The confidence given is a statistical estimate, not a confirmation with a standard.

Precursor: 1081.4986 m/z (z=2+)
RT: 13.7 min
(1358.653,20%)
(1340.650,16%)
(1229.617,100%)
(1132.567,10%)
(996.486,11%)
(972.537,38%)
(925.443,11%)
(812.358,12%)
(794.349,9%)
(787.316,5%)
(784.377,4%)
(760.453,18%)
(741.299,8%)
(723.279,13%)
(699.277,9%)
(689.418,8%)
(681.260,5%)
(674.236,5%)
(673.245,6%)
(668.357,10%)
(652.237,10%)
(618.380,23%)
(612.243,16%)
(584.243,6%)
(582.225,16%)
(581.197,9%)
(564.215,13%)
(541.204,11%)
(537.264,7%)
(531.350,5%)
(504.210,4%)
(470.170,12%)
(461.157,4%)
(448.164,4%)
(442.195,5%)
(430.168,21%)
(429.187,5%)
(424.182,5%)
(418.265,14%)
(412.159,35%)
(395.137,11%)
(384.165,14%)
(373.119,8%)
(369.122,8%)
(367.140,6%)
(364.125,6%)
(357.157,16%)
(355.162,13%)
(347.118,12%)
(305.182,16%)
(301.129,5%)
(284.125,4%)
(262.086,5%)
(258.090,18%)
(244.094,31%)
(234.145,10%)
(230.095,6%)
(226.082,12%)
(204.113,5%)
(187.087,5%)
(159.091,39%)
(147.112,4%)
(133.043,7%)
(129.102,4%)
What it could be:
  ENWC(cam)TIEPC(cam)PDAASLLASK (99%)
Molecular formula: C92H144N24O32S2; Matched intensity: 71%; Precursor neutral mass: 2160.983 Da; Order not fixed by the main ion series: E1-N2, C4-I6, P10-D11
Matched peaks: 1229.617 (y12+); 159.091 (imm(W)); 972.537 (y10+); 412.159 (b3-H2O+); 244.094 (b2+); 618.380 (y6+); 430.168 (b3+); 1358.653 (y13+); 258.090 (int(PC(cam))); 760.453 (y8+); 612.243 (int(PC(cam)PDAA)); 305.182 (y3+); 1340.650 (y13-H2O+); 418.265 (y4+); 355.162 (int(PDAA)); 226.082 (b2-H2O+); 470.170 (int(PC(cam)PD)); 347.118 (int(WC(cam))); 541.204 (int(PC(cam)PDA)); 234.145 (y2+); 1132.567 (y11+); 373.119 (int(C(cam)PD)); 689.418 (y7+); 133.043 (imm(C(cam))); 673.245 (b5-H2O+); 230.095 (int(PC(cam)-CO)); 531.350 (y5+); 262.086 (int(C(cam)T)); 442.195 (int(PDAAS)); 787.316 (b6-NH3+); 301.129 (int(NW)); 461.157 (int(NWC(cam))); 284.125 (int(PDA)); 504.210 (int(C(cam)TIE)); 129.102 (y1-H2O+); 147.112 (y1+); 448.164 (int(WC(cam)T))

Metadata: enzyme=trypsin. Measured on Orbitrap Fusion Lumos.